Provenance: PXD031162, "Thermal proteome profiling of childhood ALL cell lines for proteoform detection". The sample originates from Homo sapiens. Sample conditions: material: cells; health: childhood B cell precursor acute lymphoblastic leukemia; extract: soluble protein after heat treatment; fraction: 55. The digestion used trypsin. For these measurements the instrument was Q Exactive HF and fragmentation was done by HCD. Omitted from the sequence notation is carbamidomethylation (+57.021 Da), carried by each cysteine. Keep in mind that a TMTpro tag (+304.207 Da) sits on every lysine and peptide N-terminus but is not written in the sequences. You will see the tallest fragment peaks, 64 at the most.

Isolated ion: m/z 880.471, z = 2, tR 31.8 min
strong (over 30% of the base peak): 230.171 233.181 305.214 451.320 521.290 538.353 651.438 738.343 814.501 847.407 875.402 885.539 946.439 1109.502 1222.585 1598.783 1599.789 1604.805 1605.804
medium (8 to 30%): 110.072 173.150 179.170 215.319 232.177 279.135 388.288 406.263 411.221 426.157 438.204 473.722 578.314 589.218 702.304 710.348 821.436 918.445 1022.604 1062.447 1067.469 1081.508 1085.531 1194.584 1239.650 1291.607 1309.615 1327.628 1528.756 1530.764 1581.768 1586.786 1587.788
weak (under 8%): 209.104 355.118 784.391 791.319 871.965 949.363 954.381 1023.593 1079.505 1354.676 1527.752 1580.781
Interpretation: TDGCHAYLSK
Est. probability: 0.99
Formula: C64[13C]14H124N16[15N]4O23S; Monoisotopic mass: 1758.9220 Da; Share of listed intensity explained: 62%; Bond coverage: 9 of 9; Order not fixed by the main ion series: none
Peak identities: 110.072: immonium H, 209.104: int(HA), 305.214: cleaved tag, 355.118: int(GCH), 406.263: b1, 426.157: int(GCHA), 438.204: b5^2+, 451.320: y1, 473.722: b6^2+, 521.290: b2, 538.353: y2, 578.314: b3, 651.438: y3, 710.348: a4, 738.343: b4, 814.501: y4, 847.407: a5, 875.402: b5, 885.539: y5, 918.445: a6, 946.439: b6, 1022.604: y6, 1081.508: a7, 1109.502: b7, 1194.584: a8, 1222.585: b8, 1239.650: y8, 1291.607: b9-H2O, 1309.615: b9, 1354.676: y9